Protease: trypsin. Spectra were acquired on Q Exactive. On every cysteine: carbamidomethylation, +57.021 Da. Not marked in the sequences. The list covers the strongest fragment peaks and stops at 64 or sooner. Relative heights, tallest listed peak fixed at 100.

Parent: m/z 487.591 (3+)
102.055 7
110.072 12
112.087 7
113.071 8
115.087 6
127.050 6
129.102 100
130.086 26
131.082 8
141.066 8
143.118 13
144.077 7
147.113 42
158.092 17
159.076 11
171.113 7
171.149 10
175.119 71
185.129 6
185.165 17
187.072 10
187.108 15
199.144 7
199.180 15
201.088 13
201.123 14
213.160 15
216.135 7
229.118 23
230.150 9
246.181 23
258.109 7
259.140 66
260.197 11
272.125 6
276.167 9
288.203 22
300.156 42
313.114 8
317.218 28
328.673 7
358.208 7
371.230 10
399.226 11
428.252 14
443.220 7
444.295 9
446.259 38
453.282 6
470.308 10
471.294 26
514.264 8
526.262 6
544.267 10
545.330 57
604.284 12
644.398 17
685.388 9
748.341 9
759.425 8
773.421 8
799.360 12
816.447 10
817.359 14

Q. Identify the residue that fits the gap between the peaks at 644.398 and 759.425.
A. Gap 115.027: aspartate (D), residue mass 115.027.

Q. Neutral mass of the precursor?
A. (m/z − 1.00728) × 3 = 1459.751 Da.

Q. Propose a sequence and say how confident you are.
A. TKGEAGTGDVVEAVK (confident)

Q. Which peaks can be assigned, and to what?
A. 147.113 = y1; 246.181 = y2; 317.218 = y3; 446.259 = y4; 545.330 = y5; 644.398 = y6; 759.425 = y7; 816.447 = y8; 230.150 = b2; 544.267 = b6; 129.102 = y1-H2O; 130.086 = y1-NH3; 428.252 = y4-H2O; 526.262 = b6-H2O; 799.360 = b9-H2O; 258.109 = GEA internal; 272.125 = GDV internal; 300.156 = VEA internal; 399.226 = VVEA internal; 102.055 = immonium E

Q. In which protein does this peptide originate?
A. Probable pyridoxal 5'-phosphate synthase subunit pdx-1 (pdx-1, Q9C1K6), residues 154 to 168.

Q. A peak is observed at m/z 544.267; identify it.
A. m/z 544.267 is labelled b6, which refers to the first 6 residues (TKGEAG), charge 1+.

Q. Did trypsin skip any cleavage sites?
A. Cleavage did not occur after K2; the total is 1.